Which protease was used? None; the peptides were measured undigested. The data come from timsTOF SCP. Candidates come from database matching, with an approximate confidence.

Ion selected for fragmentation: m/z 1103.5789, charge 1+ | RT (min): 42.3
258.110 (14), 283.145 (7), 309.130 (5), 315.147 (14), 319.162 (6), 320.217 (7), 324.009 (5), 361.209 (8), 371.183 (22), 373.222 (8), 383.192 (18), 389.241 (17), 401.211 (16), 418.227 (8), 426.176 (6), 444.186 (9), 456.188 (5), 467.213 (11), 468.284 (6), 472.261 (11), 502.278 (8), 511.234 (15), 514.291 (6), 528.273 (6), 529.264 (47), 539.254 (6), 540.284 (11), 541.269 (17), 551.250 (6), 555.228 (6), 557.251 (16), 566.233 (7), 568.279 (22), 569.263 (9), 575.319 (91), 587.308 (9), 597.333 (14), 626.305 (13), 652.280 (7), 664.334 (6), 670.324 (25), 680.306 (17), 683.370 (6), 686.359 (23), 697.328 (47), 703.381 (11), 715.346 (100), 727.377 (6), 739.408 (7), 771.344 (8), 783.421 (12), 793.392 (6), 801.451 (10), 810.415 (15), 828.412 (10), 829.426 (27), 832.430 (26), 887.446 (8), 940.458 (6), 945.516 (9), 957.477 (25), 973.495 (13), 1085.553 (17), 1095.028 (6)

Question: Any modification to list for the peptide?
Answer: Nope.

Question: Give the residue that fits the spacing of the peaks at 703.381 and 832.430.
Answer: Gap of 129.049 observed, consistent with residue mass 129.043 for glutamate (E).

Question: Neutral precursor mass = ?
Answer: The value is 1102.572 Da, the product of (m/z − 1.00728) and 1.

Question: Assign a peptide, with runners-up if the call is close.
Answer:
1) GTLEQWIEK [0.99]

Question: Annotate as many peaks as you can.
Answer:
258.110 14 internal EQ
283.145 7 ?
309.130 5 ?
315.147 14 internal QW
319.162 6 ?
320.217 7 ?
324.009 5 ?
361.209 8 ?
371.183 22 ?
373.222 8 ?
383.192 18 b4-H2O
389.241 17 y3
401.211 16 b4
418.227 8 ?
426.176 6 internal EQW-H2O
444.186 9 internal EQW
456.188 5 ?
467.213 11 ?
468.284 6 ?
472.261 11 ?
502.278 8 ?
511.234 15 ?
514.291 6 ?
528.273 6 ?
529.264 47 b5
539.254 6 ?
540.284 11 ?
541.269 17 ?
551.250 6 ?
555.228 6 ?
557.251 16 ?
566.233 7 ?
568.279 22 ?
569.263 9 ?
575.319 91 y4
587.308 9 ?
597.333 14 ?
626.305 13 ?
652.280 7 ?
664.334 6 ?
670.324 25 ?
680.306 17 ?
683.370 6 ?
686.359 23 y5-NH3
697.328 47 b6-H2O
703.381 11 y5
715.346 100 b6
727.377 6 ?
739.408 7 ?
771.344 8 ?
783.421 12 ?
793.392 6 ?
801.451 10 ?
810.415 15 b7-H2O
828.412 10 b7
829.426 27 ?
832.430 26 y6
887.446 8 ?
940.458 6 b8-NH3
945.516 9 y7
957.477 25 b8
973.495 13 ?
1085.553 17 prec-H2O
1095.028 6 ?

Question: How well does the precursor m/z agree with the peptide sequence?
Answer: Expected m/z 1103.5732; deviation +5.2 ppm.

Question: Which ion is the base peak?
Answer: Assignment for m/z 715.346: b6, i.e. the first 6 residues (GTLEQW), charge 1+.